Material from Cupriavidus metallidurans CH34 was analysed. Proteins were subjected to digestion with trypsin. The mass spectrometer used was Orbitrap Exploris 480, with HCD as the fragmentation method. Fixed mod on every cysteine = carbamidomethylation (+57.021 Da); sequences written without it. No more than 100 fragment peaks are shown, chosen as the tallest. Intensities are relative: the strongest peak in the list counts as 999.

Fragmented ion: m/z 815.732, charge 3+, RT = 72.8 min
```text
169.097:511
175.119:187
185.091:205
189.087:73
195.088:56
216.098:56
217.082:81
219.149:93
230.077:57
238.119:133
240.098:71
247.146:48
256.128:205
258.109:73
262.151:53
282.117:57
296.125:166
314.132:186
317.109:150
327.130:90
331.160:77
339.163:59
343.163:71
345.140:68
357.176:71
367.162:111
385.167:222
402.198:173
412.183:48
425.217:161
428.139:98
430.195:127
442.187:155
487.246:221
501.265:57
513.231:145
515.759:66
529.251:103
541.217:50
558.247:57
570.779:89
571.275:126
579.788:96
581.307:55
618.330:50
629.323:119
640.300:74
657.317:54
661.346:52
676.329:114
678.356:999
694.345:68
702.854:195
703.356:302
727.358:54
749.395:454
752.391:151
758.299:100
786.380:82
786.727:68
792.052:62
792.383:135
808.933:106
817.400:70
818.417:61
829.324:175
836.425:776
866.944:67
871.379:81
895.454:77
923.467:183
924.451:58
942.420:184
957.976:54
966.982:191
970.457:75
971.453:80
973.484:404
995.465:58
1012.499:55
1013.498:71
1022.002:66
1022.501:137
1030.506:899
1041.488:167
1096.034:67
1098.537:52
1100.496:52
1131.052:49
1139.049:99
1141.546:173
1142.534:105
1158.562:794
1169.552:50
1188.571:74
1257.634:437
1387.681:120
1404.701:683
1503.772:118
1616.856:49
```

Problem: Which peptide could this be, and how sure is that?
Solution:
#1 APSEQSGGDLVFVQGHSAPGVYSR | near certain, 99%

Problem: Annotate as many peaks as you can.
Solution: 169.097 b2 | 175.119 y1 | 185.091 internal-PS | 189.087 internal-SE-CO | 195.088 internal-GH | 216.098 internal-QS | 217.082 internal-SE | 219.149 internal-VF-CO | 230.077 internal-GGD | 238.119 b3-H2O | 240.098 internal-EQ-H2O | 247.146 internal-VF | 256.128 b3 | 258.109 internal-EQ | 262.151 y2 | 296.125 internal-PSE-H2O | 314.132 internal-PSE | 317.109 internal-SGGD | 327.130 internal-SEQ-H2O | 343.163 internal-GGDL | 345.140 internal-SEQ | 357.176 a4 | 367.162 b4-H2O | 385.167 b4 | 425.217 y3 | 487.246 y9++ | 513.231 b5 | 515.759 y10++ | 570.779 y11-H2O++ | 571.275 y11-NH3++ | 579.788 y11++ | 581.307 y5 | 629.323 y12++ | 678.356 y6 | 694.345 y13-NH3++ | 702.854 y13++ | 703.356 y13++ isotope | 749.395 y7 | 752.391 y14++ | 792.052 y23+++ | 792.383 y23+++ isotope | 808.933 y15++ | 818.417 y8-H2O | 829.324 b9 | 836.425 y8 | 923.467 y18++ | 942.420 b10 | 957.976 y19-H2O++ | 966.982 y19++ | 973.484 y9 | 1012.499 y10-H2O | 1022.002 y20-H2O++ | 1022.501 y20-NH3++ | 1030.506 y10 | 1041.488 b11 | 1139.049 y22++ | 1141.546 y11-NH3 | 1158.562 y11 | 1257.634 y12 | 1387.681 y13-NH3 | 1404.701 y13 | 1503.772 y14 | 1616.856 y15